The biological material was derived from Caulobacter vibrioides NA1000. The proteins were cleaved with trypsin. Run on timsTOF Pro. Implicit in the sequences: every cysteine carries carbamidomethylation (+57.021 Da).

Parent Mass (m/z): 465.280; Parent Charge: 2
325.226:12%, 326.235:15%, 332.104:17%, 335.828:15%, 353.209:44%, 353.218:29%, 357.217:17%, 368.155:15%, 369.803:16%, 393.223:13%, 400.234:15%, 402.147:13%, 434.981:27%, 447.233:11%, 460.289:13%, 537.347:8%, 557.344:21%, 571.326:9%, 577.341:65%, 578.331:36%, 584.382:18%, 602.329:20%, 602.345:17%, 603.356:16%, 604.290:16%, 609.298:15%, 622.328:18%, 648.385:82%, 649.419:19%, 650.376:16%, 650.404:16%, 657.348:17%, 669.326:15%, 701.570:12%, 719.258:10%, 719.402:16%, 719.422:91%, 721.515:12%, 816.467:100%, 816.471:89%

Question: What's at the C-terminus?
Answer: R = arginine.

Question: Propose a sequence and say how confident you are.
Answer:
* IPAALAFAR (high)

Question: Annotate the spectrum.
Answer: 325.226 [a4+]; 353.218 [b4+]; 393.223 [y3+]; 400.234 [y8-NH3++]; 447.233 [y4-NH3+]; 537.347 [b6+]; 571.326 [PAALAF internal]; 577.341 [y5+]; 648.385 [y6+]; 719.422 [y7+]; 816.471 [y8+]

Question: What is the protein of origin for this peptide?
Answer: 2-oxoacid ferredoxin oxidoreductase Vor (vor, A0A0H3CCR2), residues 253 to 261.